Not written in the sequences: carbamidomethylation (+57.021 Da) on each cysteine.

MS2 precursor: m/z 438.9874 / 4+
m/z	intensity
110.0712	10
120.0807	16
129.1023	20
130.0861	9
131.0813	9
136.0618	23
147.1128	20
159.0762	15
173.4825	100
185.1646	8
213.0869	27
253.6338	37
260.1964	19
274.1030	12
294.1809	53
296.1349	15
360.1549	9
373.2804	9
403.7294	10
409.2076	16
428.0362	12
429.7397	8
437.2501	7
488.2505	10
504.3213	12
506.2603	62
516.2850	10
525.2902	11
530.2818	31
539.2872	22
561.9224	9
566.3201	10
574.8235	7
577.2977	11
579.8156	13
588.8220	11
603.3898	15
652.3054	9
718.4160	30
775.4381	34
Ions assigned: 147.1128: y1; 294.1809: y2; 409.2076: y3; 506.2603: y4; 253.6338: y4²⁺; 577.2977: y5; 159.0762: b2; 296.1349: b3; 539.2872: b11²⁺; 588.8220: b12²⁺; 129.1023: y1-H2O; 130.0861: y1-NH3; 488.2505: y4-H2O; 530.2818: b11-H2O²⁺; 579.8156: b12-H2O²⁺; 131.0813: a2; 213.0869: internal PD; 360.1549: internal PDF; 110.0712: H immonium; 120.0807: F immonium
Call: ASHAEKPLVGSVAPDFK
Certainty: very strong, 99%
Monoisotopic mass: 1751.9206 Da | Bond coverage: 8 of 16 | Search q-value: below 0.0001 | From protein: Peroxiredoxin (thioredoxin peroxidase, Q9FE86) | Location: 38-54 | Order not shown by the fragments: A1-S2, A4-S11
Probable co-eluting peptide: TGDVMILK (2+, m/z 438.75): 260.1964: y2; 274.1030: b3; 373.2804: y3; 504.3213: y4; 603.3898: y5; 718.4160: y6; 775.4381: y7

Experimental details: The specimen is from Chlamydomonas reinhardtii. Protein cleavage by trypsin. Instrument and fragmentation method: Orbitrap Fusion, HCD.